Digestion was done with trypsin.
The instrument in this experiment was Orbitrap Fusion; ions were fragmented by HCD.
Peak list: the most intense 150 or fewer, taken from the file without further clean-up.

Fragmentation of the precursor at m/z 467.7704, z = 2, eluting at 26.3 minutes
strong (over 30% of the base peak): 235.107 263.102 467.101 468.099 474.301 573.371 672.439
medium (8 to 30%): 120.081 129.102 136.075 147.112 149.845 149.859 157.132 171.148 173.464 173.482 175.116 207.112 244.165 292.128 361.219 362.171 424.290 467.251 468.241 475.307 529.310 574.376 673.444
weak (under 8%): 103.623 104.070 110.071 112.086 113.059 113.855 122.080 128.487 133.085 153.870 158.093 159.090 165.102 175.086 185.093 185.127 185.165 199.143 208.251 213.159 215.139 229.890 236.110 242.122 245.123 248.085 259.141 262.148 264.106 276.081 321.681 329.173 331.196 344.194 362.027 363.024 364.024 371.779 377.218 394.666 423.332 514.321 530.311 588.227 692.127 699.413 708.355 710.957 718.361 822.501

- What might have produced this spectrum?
  1. DFVVLVSR: very high

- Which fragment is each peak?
  a2 (235.107); y5 (573.371); y6 (672.439); y4 (474.301); b2 (263.102); imm. F (120.081); y5 isotope (574.376); y1 (175.116); y6 isotope (673.444); b3 (362.171); y3 (361.219); int. VV-CO (171.148); y4 isotope (475.307); a2 isotope (236.110); int. VL-CO (185.165); b2 isotope (264.106); y2 (262.148); int. VL (213.159); y2-NH3 (245.123); y3-NH3 (344.194); y1-NH3 (158.093); int. VV (199.143); imm. R-NH3 (112.086)

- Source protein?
  Acetyl-coenzyme A thioesterase (Acot12, Q9DBK0), residues 451 to 458.

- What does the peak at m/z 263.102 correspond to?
  The peak at m/z 263.102 is the ion b2, which here means the first 2 residues (DF), charge 1+.